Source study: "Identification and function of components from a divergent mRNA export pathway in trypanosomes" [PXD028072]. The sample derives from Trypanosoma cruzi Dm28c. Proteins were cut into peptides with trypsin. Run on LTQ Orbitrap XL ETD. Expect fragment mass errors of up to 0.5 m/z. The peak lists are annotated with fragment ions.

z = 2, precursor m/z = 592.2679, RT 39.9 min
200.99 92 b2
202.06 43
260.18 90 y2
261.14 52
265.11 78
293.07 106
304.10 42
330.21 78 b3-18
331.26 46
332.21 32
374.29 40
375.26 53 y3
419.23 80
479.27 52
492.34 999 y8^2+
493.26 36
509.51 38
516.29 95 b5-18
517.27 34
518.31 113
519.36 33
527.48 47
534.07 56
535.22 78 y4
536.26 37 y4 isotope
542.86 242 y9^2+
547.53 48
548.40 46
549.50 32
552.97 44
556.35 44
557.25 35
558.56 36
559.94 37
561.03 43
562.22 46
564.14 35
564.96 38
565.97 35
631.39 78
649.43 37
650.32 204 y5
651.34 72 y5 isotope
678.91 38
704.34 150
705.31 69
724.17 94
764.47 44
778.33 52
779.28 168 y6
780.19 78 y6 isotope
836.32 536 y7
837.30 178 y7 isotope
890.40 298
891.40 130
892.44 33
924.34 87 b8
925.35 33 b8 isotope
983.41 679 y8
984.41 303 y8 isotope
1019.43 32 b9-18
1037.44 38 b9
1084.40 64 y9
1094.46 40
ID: VTFGEDC[+57.0215]DIK
Confidence: very strong
Modified residues: carbamidomethylation on C7
Calculated mass: 1182.5227 Da
Backbone bonds with an ion: 9 of 9
Measured neutral mass: 1182.521 Da